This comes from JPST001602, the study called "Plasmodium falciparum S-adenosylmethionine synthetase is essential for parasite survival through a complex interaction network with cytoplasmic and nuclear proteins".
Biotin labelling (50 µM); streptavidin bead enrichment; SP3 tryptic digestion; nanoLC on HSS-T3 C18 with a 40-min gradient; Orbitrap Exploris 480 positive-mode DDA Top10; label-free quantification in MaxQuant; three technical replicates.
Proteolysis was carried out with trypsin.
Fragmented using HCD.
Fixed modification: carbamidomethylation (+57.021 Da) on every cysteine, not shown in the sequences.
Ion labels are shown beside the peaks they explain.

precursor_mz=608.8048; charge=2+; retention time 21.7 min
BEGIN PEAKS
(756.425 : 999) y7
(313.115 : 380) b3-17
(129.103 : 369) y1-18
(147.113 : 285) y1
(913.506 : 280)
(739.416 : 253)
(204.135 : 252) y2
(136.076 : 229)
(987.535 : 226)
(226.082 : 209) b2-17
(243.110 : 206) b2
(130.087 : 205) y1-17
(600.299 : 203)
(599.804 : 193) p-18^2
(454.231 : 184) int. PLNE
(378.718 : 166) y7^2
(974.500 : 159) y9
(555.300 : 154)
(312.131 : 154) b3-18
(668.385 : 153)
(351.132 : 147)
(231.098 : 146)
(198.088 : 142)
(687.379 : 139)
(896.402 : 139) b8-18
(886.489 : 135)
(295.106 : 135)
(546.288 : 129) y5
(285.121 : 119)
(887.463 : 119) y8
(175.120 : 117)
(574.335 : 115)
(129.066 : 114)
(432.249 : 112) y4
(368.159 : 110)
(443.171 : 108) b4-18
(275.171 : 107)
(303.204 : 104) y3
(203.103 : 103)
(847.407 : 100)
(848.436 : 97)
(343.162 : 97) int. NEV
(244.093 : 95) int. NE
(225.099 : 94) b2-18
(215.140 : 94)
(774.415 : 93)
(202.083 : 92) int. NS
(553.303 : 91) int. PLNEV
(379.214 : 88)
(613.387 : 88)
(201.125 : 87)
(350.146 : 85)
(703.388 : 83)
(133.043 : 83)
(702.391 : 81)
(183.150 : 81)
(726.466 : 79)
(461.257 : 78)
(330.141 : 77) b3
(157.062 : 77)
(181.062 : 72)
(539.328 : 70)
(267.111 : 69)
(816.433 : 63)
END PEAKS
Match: QNSMPLNEVGK
Match confidence: confident, 99%
Calculated mass: 1215.5918 Da
Share of listed intensity explained: 52%
Bonds covered: 8 of 10
Measured neutral mass: 1215.595 Da
Residues whose order the peaks leave open: Q1-N2, P5-L6